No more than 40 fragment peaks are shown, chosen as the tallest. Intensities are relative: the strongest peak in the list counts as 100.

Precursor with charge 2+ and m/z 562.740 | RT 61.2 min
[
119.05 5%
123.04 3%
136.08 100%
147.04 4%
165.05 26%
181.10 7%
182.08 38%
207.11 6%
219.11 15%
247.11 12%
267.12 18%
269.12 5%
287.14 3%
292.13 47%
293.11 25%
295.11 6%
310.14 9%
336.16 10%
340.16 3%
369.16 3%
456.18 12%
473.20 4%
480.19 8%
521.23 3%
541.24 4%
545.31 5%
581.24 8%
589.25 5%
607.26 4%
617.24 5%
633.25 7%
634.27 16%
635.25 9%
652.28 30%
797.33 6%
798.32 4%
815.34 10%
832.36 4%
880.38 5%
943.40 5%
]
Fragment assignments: 182.08 [y1 +Y], 310.14 [y2 +Q], 473.20 [y3 +Y], 295.11 [b2 +YM], 480.19 [b4 +GQ], 581.24 [b5 +T], 652.28 [b6 +A], 815.34 [b7 +Y], 943.40 [b8 +Q], 292.13 [y2-H2O], 293.11 [y2-NH3], 456.18 [y3-NH3], 634.27 [b6-H2O], 635.25 [b6-NH3], 797.33 [b7-H2O], 798.32 [b7-NH3], 267.12 [a2], 269.12 [int GQT-H2O], 287.14 [int GQT], 336.16 [int TAY], 136.08 [imm(Y)]
Proposed peptides:
- YMGQTAYQY (near certain, 99%)
Modified residues: none
Intensity explained: 75%
Bond coverage: 6 of 8
Species: Homo sapiens
Observed mass: 1123.465 Da
Order not shown by the fragments: Y1-M2, G3-Q4

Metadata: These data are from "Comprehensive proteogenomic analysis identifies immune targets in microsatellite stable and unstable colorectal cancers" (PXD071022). The sample was taken from Homo sapiens. The sample: material: primary tumor tissue (colon); clinical group: colorectal adenocarcinoma; extract: HLA class I peptides (W6/32 immunoprecipitation). The peptides went into the measurement without being digested by a protease. Run on Orbitrap Ascend.